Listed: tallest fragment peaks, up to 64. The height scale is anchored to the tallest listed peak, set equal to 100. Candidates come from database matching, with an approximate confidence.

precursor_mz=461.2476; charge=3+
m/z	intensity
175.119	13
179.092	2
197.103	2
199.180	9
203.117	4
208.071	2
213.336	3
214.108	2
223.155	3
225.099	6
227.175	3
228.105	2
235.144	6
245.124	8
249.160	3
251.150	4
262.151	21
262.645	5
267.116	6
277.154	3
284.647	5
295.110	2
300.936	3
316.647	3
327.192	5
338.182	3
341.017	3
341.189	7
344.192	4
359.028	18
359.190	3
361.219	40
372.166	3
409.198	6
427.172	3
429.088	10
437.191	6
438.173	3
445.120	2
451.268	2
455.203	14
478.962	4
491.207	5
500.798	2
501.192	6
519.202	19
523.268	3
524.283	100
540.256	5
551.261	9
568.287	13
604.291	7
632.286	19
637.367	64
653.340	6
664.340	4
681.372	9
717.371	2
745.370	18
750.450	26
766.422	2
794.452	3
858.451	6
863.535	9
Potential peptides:
1. M[Oxidation]FSHILIYVSR 99%
Modifications: oxidation on M1
Chemical formula: C64H100N16O16S
Theoretical neutral mass: 1380.7224 Da
Intensity explained: 79%
Cleavages seen: 9 of 10
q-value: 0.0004
Neutral mass: 1380.721 Da
Stretches of unproven order: M1-F2
Ion assignments: 524.283 -> y4 | 637.367 -> y5 | 361.219 -> y3 | 750.450 -> y6 | 262.151 -> y2 | 519.202 -> b4 | 632.286 -> b5 | 745.370 -> b6 | 455.203 -> b4-CH4SO | 175.119 -> y1 | 568.287 -> b5-CH4SO | 681.372 -> b6-CH4SO | 199.180 -> internal IL-CO | 863.535 -> y7 | 245.124 -> y2-NH3 | 604.291 -> a5 | 225.099 -> internal SH | 501.192 -> b4-H2O | 267.116 -> a2 | 858.451 -> b7 | 262.645 -> y4++ | 491.207 -> a4 | 251.150 -> internal HI | 344.192 -> y3-NH3 | 372.166 -> internal FSH | 249.160 -> internal IY-CO | 277.154 -> internal IY | 338.182 -> internal SHI | 316.647 -> b5++ | 227.175 -> internal IL | 223.155 -> internal HI-CO | 794.452 -> b7-CH4SO | 295.110 -> b2 | 197.103 -> internal SH-CO | 717.371 -> a6 | 500.798 -> y8++ | 451.268 -> internal SHIL

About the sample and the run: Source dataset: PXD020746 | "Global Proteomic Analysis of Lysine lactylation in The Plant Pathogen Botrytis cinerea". Sample details: organism: Botrytis cinerea; strain: B05.10; material: mycelium; genotype: wild type; medium: YEPD; extract: anti-lactyllysine enriched tryptic peptides. The peptides result from digestion with trypsin. Mass spectrometer Q Exactive HF, fragmentation HCD.